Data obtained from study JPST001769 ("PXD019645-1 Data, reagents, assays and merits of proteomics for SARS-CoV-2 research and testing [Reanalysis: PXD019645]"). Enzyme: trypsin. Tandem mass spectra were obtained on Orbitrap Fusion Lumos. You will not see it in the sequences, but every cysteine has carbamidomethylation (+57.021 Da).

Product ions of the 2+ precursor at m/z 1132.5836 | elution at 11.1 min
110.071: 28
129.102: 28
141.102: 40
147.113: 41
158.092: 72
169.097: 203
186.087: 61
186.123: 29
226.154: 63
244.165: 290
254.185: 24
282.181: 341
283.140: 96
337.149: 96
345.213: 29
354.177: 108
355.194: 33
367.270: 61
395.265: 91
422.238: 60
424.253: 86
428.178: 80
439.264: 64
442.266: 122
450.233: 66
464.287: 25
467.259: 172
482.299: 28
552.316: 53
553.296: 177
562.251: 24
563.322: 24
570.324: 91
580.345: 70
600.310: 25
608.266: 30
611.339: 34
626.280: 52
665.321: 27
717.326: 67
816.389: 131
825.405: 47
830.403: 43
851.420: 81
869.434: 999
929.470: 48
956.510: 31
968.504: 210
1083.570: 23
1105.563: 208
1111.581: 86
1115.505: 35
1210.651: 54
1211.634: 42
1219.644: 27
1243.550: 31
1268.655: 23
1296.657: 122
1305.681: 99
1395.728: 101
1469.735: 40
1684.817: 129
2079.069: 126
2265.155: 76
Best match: NAPALISEYSLHVPSDQPTPK
Match confidence: confident, 99%
Elemental formula: C101H158N26O33
Mass error: +1.8 ppm
Cleavages seen: 14 of 20
Observed mass: 2263.153 Da
Labelled peaks:
| m/z | ion |
|---|---|
| 869.43 | y8 |
| 282.18 | int PAL |
| 244.17 | y2 |
| 968.50 | y9 |
| 1105.56 | y10 |
| 169.10 | int AP |
| 467.26 | b5 |
| 1684.82 | y15 |
| 2079.07 | y19 |
| 1296.66 | b12 |
| 442.27 | y4 |
| 354.18 | b4 |
| 1395.73 | b13 |
| 1305.68 | y12 |
| 337.15 | b4-17 |
| 283.14 | b3 |
| 570.32 | y5 |
| 395.27 | int PALI |
| 424.25 | y4-18 |
| 851.42 | y8-18 |
| 428.18 | int PSDQ |
| 158.09 | a2 |
| 580.35 | b6 |
| 450.23 | b5-17 |
| 439.26 | a5 |
| 226.15 | y2-18 |
| 186.09 | b2 |
| 552.32 | y5-18 |
| 626.28 | int PSDQPT |
| 147.11 | y1 |
| 141.10 | int AP-28 |
| 611.34 | int PALISE |
| 345.21 | y3 |
| 129.10 | y1-18 |
| 110.07 | Imm-H |
| 482.30 | int PALIS |
| 563.32 | b6-17 |
| 1268.66 | a12 |